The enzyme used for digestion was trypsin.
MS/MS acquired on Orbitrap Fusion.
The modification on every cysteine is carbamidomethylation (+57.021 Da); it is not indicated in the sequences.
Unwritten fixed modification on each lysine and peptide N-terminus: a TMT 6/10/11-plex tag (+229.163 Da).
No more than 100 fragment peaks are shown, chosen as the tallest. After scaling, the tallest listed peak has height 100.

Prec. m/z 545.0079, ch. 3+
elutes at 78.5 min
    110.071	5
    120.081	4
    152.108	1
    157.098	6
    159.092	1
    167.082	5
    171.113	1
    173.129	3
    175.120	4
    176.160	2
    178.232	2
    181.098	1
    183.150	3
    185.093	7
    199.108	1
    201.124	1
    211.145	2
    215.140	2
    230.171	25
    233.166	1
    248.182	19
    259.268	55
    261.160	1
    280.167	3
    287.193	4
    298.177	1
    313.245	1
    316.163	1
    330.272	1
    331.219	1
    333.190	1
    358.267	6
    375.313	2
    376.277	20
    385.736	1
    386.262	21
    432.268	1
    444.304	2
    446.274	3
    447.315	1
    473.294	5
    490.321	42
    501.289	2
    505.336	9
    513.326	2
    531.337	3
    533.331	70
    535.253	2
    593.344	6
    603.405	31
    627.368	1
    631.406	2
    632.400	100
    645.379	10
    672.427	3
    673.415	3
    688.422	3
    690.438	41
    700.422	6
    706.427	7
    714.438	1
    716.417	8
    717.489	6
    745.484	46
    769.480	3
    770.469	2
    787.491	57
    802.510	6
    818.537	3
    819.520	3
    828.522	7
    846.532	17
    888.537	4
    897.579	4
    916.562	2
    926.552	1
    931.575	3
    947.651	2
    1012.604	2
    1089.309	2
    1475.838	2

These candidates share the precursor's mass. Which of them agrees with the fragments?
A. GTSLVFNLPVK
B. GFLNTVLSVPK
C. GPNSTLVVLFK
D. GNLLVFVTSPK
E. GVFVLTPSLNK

E = GVFVLTPSLNK. Per candidate, the matched b and y ions number 2 for A, 2 for B, 3 for C, 2 for D and 12 for E.

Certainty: almost certain
Ions assigned: y1+ = 376.277; y2+ = 490.321; y3+ = 603.405; y4+ = 690.438; y5+ = 787.491; y6+ = 888.537; b1+ = 287.193; b2+ = 386.262; b3+ = 533.331; b4+ = 632.400; b5+ = 745.484; b6+ = 846.532; y2-NH3+ = 473.294; y4-H2O+ = 672.427; y4-NH3+ = 673.415; y5-H2O+ = 769.480; y5-NH3+ = 770.469; y5-NH3++ = 385.736; b6-H2O+ = 828.522; b8-H2O+ = 1012.604; a2+ = 358.267; a3+ = 505.336; a5+ = 717.489; a6+ = 818.537; internal PS-CO = 157.098; internal PS-H2O = 167.082; internal TP-CO = 171.113; internal SL-CO = 173.129; internal TP-H2O = 181.098; internal PS = 185.093; internal TP = 199.108; internal SL = 201.124; internal LT = 215.140; internal PSL-H2O = 280.167; internal PSL = 298.177; immonium F = 120.081; tag ion = 230.171